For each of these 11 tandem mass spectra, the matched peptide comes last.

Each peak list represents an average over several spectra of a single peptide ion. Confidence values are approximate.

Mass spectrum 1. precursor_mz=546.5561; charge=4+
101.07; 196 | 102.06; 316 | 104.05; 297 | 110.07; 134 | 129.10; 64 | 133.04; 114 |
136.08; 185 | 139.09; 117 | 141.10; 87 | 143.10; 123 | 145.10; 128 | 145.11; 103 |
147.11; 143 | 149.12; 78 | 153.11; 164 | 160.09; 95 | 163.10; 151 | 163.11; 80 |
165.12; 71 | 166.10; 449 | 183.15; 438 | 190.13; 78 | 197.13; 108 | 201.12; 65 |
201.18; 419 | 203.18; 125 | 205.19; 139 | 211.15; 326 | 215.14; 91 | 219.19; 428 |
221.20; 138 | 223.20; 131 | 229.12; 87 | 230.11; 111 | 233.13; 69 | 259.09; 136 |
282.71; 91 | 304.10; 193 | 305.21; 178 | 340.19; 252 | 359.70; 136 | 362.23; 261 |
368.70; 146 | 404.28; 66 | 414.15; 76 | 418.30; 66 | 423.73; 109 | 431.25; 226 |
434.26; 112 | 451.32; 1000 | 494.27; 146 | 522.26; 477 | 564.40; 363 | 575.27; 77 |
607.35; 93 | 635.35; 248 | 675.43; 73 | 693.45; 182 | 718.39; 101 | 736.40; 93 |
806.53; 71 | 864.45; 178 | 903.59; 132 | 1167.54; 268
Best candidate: (+304.21)-GC(+57.02)LTQMGDIPLEIK(+304.21) (0.99)
Intensity explained: 47%
Fragment ions:
m/z 101.07: imm(Q)
m/z 102.06: imm(E)
m/z 104.05: imm(M)
m/z 133.04: imm(C(cam))
m/z 282.71: y2^2
m/z 304.10: int MGD
m/z 305.21: intact tag
m/z 340.19: int PLE
m/z 362.23: b1
m/z 451.32: y1
m/z 494.27: a2
m/z 522.26: b2
m/z 564.40: y2
m/z 607.35: a3
m/z 635.35: b3
m/z 675.43: y3-H2O
m/z 693.45: y3
m/z 718.39: b4-H2O
m/z 736.40: b4
m/z 806.53: y4
m/z 864.45: b5
m/z 903.59: y5
m/z 1167.54: b8

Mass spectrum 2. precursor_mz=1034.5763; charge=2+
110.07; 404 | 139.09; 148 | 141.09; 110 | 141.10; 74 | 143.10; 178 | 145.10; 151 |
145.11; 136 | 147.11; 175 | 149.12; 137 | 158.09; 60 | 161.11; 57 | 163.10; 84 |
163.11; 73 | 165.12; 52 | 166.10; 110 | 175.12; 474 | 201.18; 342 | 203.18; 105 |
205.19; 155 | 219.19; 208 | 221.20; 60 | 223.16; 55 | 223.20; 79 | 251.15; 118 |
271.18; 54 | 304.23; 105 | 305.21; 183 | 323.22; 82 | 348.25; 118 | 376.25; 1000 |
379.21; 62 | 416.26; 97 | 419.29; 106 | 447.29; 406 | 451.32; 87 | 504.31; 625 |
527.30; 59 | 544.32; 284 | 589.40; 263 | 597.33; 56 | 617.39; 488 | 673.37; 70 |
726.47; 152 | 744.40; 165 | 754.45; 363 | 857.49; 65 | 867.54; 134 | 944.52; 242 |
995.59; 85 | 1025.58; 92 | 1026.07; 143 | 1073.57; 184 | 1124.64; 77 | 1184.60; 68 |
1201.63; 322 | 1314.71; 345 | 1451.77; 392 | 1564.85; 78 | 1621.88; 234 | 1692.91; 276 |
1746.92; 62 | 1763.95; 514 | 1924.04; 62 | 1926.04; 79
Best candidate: (+304.21)-AAGLHLQESIAEQGALR (0.99)
Intensity explained: 74%
Fragment ions:
m/z 110.07: imm(H)
m/z 158.09: y1-NH3
m/z 175.12: y1
m/z 223.16: int LH-CO
m/z 251.15: int LH
m/z 271.18: y2-NH3
m/z 305.21: intact tag
m/z 348.25: a1
m/z 376.25: b1
m/z 379.21: int HLQ
m/z 416.26: y4
m/z 419.29: a2
m/z 447.29: b2
m/z 504.31: b3
m/z 527.30: y5-NH3
m/z 544.32: y5
m/z 589.40: a4
m/z 597.33: b9-H2O^2
m/z 617.39: b4
m/z 673.37: y6
m/z 744.40: y7
m/z 754.45: b5
m/z 857.49: y8
m/z 867.54: b6
m/z 944.52: y9
m/z 995.59: b7
m/z 1025.58: p-H2O^2
m/z 1026.07: p-NH3^2
m/z 1073.57: y10
m/z 1124.64: b8
m/z 1184.60: y11-NH3
m/z 1201.63: y11
m/z 1314.71: y12
m/z 1451.77: y13
m/z 1564.85: y14
m/z 1621.88: y15
m/z 1692.91: y16
m/z 1763.95: b15-NH3

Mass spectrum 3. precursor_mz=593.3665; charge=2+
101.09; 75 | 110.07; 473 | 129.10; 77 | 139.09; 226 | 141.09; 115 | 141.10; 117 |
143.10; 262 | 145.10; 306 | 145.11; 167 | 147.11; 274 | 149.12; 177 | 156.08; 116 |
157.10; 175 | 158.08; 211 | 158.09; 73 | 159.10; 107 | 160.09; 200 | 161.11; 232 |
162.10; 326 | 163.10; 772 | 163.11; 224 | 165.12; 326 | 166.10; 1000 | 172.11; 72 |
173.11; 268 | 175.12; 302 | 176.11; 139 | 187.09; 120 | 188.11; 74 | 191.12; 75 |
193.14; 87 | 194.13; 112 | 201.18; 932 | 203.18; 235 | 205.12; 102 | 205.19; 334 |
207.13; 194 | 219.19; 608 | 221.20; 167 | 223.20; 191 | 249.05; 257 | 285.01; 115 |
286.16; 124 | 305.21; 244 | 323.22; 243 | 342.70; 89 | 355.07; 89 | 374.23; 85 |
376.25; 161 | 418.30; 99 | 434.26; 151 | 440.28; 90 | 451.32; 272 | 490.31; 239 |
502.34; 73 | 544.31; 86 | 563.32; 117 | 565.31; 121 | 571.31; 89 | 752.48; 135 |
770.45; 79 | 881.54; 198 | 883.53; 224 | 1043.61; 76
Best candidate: (+304.21)-EHLLLTR (0.90)
Intensity explained: 11%
Fragment ions:
m/z 110.07: imm(H)
m/z 158.09: y1-NH3
m/z 175.12: y1
m/z 305.21: intact tag
m/z 434.26: b1
m/z 502.34: y4
m/z 571.31: b2
m/z 752.48: y6

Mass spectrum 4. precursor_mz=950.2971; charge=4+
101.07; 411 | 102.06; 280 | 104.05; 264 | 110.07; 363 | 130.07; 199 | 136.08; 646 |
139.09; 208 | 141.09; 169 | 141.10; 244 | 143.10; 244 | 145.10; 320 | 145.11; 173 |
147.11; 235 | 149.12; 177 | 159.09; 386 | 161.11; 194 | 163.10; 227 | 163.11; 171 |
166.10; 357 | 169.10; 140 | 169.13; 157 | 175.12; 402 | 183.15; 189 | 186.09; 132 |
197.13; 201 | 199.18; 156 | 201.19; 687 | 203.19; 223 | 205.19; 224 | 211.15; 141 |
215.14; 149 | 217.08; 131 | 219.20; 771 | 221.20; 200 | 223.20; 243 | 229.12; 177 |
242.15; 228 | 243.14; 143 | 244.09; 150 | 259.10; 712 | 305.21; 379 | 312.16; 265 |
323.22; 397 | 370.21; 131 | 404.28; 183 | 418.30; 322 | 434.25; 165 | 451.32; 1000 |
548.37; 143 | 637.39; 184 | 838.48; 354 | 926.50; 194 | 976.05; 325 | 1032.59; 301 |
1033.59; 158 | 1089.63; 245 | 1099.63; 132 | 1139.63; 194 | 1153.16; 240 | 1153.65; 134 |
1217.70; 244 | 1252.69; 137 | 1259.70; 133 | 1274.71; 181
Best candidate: (+304.21)-ELTEGLIEDDK(+304.21)VLLQQLISTISNWK(+304.21) (0.90)
Intensity explained: 28%
Fragment ions:
m/z 101.07: imm(Q)
m/z 102.06: imm(E)
m/z 159.09: imm(W)
m/z 305.21: intact tag
m/z 370.21: int LQQ
m/z 434.25: b1
m/z 451.32: y1
m/z 637.39: y2
m/z 838.48: y4
m/z 926.50: b11^2
m/z 976.05: b12^2
m/z 1032.59: b13^2
m/z 1139.63: y7
m/z 1153.16: b15^2
m/z 1252.69: y8

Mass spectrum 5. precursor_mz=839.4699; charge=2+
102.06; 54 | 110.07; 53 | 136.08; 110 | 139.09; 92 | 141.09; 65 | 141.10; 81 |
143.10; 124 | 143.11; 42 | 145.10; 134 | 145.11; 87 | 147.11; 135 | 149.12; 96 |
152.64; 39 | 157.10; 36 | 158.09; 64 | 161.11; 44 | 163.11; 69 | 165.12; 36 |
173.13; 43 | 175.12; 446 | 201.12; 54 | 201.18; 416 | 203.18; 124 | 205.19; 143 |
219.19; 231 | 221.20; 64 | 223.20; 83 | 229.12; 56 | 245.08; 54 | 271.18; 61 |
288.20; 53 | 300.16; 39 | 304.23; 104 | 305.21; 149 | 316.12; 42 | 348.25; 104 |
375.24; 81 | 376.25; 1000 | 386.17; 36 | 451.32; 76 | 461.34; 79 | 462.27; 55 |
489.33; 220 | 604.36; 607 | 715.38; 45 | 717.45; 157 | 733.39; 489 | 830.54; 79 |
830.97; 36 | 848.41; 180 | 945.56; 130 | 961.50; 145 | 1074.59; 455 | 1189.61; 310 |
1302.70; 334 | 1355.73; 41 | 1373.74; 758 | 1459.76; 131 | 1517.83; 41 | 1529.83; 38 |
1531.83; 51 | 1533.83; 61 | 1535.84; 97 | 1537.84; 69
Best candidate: (+304.21)-AIDLIDEAASSIR (0.99)
Intensity explained: 54%
Fragment ions:
m/z 102.06: imm(E)
m/z 158.09: y1-NH3
m/z 173.13: int SI-CO
m/z 175.12: y1
m/z 201.12: int SI
m/z 229.12: int ID
m/z 245.08: int DE
m/z 271.18: y2-NH3
m/z 288.20: y2
m/z 305.21: intact tag
m/z 316.12: int DEA
m/z 348.25: a1
m/z 375.24: y3
m/z 376.25: b1
m/z 461.34: a2
m/z 462.27: y4
m/z 489.33: b2
m/z 604.36: b3
m/z 715.38: y7-H2O
m/z 717.45: b4
m/z 733.39: y7
m/z 830.54: b5
m/z 830.97: p-NH3^2
m/z 848.41: y8
m/z 945.56: b6
m/z 961.50: y9
m/z 1189.61: y11
m/z 1302.70: y12

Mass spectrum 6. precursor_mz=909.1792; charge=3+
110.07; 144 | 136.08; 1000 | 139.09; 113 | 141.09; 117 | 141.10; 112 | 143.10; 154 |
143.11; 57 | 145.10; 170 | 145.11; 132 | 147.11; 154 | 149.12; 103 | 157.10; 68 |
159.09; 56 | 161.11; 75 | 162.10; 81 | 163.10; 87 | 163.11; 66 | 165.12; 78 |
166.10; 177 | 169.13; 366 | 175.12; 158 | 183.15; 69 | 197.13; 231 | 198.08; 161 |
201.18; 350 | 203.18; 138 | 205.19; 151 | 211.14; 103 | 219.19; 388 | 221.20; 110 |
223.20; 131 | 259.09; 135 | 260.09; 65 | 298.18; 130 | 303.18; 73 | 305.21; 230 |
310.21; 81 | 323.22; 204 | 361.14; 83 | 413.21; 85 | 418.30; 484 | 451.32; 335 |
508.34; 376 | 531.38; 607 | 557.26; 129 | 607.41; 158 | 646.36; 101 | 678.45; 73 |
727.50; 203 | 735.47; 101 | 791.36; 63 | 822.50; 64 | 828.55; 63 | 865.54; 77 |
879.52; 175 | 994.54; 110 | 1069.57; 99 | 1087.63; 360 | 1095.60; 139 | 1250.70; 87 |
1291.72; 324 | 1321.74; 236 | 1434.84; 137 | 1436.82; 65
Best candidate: (+304.21)-ILPVTSGDYAIPVTN(+0.98)GSGAVGK(+304.21) (0.99)
Intensity explained: 62%
Fragment ions:
m/z 136.08: imm(Y)
m/z 157.10: int VG
m/z 169.13: int PV-CO
m/z 183.15: int LP-CO
m/z 197.13: int PV
m/z 211.14: int LP
m/z 260.09: int SGD
m/z 298.18: int PVT
m/z 305.21: intact tag
m/z 310.21: int LPV
m/z 361.14: int TSGD
m/z 413.21: int PVTN(+0.98)
m/z 418.30: b1
m/z 451.32: y1
m/z 508.34: y2
m/z 531.38: b2
m/z 557.26: int PVTSGD
m/z 607.41: y3
m/z 646.36: y11^2
m/z 678.45: y4
m/z 727.50: b4
m/z 735.47: y5
m/z 822.50: y6
m/z 828.55: b5
m/z 879.52: y7
m/z 994.54: y8
m/z 1087.63: b8
m/z 1095.60: y9
m/z 1250.70: b9
m/z 1291.72: y11
m/z 1321.74: b10
m/z 1434.84: b11

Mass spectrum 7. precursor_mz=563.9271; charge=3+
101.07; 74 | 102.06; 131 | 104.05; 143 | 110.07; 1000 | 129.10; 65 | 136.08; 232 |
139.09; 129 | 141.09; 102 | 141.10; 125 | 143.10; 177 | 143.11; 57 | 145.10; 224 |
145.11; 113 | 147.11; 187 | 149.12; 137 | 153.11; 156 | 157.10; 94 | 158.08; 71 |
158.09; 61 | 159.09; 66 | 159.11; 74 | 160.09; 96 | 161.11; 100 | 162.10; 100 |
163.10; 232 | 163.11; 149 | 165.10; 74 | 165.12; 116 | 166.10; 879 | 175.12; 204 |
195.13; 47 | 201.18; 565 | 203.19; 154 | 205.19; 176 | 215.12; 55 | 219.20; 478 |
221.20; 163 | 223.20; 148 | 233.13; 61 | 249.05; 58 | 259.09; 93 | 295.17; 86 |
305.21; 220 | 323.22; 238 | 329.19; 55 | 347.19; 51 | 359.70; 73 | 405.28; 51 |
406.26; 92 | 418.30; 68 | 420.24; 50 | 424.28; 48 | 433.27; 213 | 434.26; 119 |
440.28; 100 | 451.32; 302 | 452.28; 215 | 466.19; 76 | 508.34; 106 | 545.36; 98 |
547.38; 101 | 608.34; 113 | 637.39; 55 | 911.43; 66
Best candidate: (+304.21)-FHEEYVDMC(+57.02)R (0.99)
Intensity explained: 25%
Fragment ions:
m/z 102.06: imm(E)
m/z 104.05: imm(M)
m/z 110.07: imm(H)
m/z 136.08: imm(Y)
m/z 158.09: y1-NH3
m/z 175.12: y1
m/z 295.17: b2^2
m/z 305.21: intact tag
m/z 359.70: b3^2
m/z 424.28: a1
m/z 452.28: b1
m/z 466.19: y3

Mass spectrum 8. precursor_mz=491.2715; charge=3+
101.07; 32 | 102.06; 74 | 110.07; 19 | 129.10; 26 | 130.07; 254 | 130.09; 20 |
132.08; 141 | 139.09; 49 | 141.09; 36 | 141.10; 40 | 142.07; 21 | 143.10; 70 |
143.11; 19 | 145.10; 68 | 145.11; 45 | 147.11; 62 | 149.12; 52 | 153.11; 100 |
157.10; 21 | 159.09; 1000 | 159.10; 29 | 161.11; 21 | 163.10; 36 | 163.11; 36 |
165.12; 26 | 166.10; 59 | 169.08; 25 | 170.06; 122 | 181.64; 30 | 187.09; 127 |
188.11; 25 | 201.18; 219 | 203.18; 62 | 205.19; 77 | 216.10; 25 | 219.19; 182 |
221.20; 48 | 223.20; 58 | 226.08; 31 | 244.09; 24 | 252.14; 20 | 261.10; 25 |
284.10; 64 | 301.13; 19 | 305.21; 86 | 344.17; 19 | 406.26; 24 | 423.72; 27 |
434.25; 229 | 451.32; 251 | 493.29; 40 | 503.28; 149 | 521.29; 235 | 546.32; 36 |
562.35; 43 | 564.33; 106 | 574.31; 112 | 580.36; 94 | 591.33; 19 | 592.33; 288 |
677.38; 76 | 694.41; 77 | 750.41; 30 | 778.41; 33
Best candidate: (+304.21)-ESAWNEK(+304.21) (0.99)
Intensity explained: 55%
Fragment ions:
m/z 102.06: imm(E)
m/z 159.09: imm(W)
m/z 216.10: int NE-CO
m/z 226.08: int NE-H2O
m/z 244.09: int NE
m/z 301.13: int WN
m/z 305.21: intact tag
m/z 406.26: a1
m/z 434.25: b1
m/z 451.32: y1
m/z 493.29: a2
m/z 503.28: b2-H2O
m/z 521.29: b2
m/z 562.35: y2-H2O
m/z 564.33: a3
m/z 574.31: b3-H2O
m/z 580.36: y2
m/z 592.33: b3
m/z 677.38: y3-NH3
m/z 694.41: y3
m/z 750.41: a4
m/z 778.41: b4

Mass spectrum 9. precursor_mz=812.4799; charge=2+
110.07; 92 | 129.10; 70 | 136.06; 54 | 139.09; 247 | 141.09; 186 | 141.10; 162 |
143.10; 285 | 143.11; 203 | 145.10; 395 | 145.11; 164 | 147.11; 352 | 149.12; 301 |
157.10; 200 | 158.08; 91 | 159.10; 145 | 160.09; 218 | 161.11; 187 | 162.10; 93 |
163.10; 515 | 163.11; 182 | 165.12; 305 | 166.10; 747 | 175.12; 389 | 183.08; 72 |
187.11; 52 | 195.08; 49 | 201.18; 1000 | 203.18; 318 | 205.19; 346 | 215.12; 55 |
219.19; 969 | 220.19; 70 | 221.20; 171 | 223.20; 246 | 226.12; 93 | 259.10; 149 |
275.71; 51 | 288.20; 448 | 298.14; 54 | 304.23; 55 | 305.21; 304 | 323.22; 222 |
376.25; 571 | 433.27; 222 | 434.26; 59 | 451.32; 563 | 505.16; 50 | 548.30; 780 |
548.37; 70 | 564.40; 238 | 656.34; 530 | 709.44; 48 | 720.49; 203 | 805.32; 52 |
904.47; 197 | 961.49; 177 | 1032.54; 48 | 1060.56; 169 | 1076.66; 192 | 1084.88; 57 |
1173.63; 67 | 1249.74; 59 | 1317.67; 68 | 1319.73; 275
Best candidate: (+304.21)-AGN(+0.98)VAADGVIK(+304.21) (0.99)
Intensity explained: 25%
Fragment ions:
m/z 305.21: intact tag
m/z 376.25: b1
m/z 433.27: b2
m/z 451.32: y1
m/z 548.30: b3
m/z 564.40: y2
m/z 720.49: y4
m/z 904.47: b7
m/z 961.49: b8
m/z 1060.56: b9
m/z 1076.66: y8
m/z 1173.63: b10

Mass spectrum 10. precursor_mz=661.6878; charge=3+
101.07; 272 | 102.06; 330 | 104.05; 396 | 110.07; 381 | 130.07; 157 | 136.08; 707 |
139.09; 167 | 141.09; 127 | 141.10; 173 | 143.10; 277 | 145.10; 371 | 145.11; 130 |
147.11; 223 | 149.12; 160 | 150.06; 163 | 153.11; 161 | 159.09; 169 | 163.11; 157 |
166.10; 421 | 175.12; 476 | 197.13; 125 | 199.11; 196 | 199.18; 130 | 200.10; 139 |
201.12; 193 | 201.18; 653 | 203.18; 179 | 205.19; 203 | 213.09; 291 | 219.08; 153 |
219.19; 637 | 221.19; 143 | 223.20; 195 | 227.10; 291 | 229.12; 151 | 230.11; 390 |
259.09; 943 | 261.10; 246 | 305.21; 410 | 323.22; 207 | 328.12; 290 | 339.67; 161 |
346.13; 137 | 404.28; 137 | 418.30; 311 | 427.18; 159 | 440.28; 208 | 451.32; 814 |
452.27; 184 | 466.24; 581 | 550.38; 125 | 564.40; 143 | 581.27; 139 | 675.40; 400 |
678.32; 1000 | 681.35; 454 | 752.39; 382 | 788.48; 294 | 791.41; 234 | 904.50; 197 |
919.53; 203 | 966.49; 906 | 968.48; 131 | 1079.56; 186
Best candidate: (+304.21)-FNDAVDILIPDYQR (0.99)
Intensity explained: 33%
Fragment ions:
m/z 101.07: imm(Q)
m/z 136.08: imm(Y)
m/z 175.12: y1
m/z 305.21: intact tag
m/z 339.67: y5^2
m/z 452.27: b1
m/z 466.24: y3
m/z 581.27: y4
m/z 678.32: y5
m/z 681.35: b3
m/z 752.39: b4
m/z 791.41: y6
m/z 904.50: y7
m/z 966.49: b6
m/z 1079.56: b7

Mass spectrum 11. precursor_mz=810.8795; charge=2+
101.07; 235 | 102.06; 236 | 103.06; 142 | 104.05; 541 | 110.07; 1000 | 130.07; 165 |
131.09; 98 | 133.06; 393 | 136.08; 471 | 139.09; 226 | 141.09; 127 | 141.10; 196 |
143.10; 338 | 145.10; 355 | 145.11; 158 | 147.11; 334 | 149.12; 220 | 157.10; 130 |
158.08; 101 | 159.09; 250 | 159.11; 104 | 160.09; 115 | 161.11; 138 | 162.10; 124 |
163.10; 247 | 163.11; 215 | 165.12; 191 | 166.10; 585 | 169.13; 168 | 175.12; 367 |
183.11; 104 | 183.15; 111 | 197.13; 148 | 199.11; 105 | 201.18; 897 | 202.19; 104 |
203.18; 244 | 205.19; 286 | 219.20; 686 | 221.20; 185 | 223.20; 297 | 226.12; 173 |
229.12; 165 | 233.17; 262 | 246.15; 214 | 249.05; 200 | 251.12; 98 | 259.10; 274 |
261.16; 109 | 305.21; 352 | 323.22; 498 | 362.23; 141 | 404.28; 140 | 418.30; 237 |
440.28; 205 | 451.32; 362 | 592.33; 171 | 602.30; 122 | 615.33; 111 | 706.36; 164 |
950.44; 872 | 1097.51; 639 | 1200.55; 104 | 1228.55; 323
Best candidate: (+304.21)-GTENEDFMFLN (0.99)
Intensity explained: 25%
Fragment ions:
m/z 102.06: imm(E)
m/z 104.05: imm(M)
m/z 133.06: y1
m/z 229.12: y2-NH3
m/z 246.15: y2
m/z 305.21: intact tag
m/z 362.23: b1
m/z 592.33: b3
m/z 706.36: b4
m/z 950.44: b6
m/z 1097.51: b7
m/z 1200.55: a8
m/z 1228.55: b8

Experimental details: This one is from Escherichia coli. The technique used to fragment the peptides was HCD.